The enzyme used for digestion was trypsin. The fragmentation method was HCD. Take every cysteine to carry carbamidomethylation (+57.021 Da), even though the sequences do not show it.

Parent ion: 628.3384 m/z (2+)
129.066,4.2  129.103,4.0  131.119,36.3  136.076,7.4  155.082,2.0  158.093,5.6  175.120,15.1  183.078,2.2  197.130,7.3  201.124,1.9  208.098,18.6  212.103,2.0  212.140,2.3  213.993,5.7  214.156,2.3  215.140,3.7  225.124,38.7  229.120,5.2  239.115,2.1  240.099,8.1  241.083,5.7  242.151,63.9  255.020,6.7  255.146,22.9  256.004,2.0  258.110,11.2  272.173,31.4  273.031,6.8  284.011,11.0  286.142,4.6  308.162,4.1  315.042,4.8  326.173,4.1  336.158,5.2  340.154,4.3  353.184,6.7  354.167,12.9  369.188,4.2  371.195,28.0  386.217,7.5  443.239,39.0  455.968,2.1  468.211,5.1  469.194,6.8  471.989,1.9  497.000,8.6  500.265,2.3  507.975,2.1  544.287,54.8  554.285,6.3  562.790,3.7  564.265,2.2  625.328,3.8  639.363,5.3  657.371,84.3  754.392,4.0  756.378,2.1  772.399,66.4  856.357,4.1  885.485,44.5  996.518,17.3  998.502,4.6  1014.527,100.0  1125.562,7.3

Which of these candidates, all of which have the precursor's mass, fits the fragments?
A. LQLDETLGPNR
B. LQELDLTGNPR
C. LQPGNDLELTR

B - LQELDLTGNPR.

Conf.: very high
Labelled peaks:
m/z 158.093: y1-NH3
m/z 175.120: y1
m/z 197.130: internal LT-H2O
m/z 201.124: internal LD-CO
m/z 212.103: internal NP
m/z 214.156: a2
m/z 215.140: internal LT
m/z 225.124: b2-NH3
m/z 229.120: internal LD
m/z 240.099: internal QE-H2O
m/z 242.151: b2
m/z 255.146: y2-NH3
m/z 258.110: internal QE
m/z 272.173: y2
m/z 353.184: b3-H2O
m/z 354.167: b3-NH3
m/z 369.188: y3-NH3
m/z 371.195: b3
m/z 386.217: y3
m/z 443.239: y4
m/z 544.287: y5
m/z 562.790: y10-H2O²⁺
m/z 639.363: y6-H2O
m/z 657.371: y6
m/z 754.392: y7-H2O
m/z 772.399: y7
m/z 885.485: y8
m/z 996.518: y9-H2O
m/z 1014.527: y9
m/z 1125.562: y10-NH3